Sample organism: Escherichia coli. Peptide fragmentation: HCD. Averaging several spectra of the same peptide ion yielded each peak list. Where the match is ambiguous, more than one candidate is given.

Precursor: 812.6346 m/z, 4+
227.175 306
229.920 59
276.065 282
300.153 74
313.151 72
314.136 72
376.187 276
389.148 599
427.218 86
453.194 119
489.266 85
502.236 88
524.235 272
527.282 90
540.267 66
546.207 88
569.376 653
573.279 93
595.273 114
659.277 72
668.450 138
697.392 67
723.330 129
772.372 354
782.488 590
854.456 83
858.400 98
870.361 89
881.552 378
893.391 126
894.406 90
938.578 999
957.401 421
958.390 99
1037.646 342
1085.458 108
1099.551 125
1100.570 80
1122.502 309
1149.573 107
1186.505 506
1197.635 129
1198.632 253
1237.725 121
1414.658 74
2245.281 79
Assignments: b2 (227.175); int FID (376.187); y3 (453.194); int FIDL (489.266); y4 (524.235); b5-H2O (540.267); y5 (595.273); y6 (723.330); b7 (772.372); y7 (870.361); y8-CH4SO (893.391); y8-CH4SO isotope (894.406); y8 (957.401); y8 isotope (958.390); y9 (1085.458); y10-CH4SO (1122.502); y10 (1186.505)
Possible sequences: {"LLDSEDVFIDLLTDSGTGAVTQSM[Oxidation]QAAM[Oxidation]MR": "low, 50%", "LLDSEDVFIDLLTDSGTGAVTQSM[Oxidation]QAAMM[Oxidation]R": "very low, 35%"}
Too few site-determining ions to place the modification firmly.
Source protein: Tryptophanase (tnaA, P0A853)
Protein's organism: Escherichia coli